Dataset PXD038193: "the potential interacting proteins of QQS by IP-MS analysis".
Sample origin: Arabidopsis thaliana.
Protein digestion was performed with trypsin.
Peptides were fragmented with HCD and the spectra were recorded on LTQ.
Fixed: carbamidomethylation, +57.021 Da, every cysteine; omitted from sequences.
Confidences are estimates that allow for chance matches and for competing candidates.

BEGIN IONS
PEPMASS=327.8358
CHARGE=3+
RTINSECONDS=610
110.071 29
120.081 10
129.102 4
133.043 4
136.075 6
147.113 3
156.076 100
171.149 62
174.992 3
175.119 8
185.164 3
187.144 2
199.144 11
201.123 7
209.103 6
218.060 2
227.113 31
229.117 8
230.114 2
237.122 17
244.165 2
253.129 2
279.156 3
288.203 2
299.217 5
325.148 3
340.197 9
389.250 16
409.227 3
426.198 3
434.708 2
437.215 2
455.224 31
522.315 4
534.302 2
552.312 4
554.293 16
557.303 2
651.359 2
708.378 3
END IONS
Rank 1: CIADHPIR, 65%
Identified fragments:
y_1: 175.119
y_2: 288.203
y_4: 522.315
y_6: 708.378
a_1: 133.043
imm(H): 110.071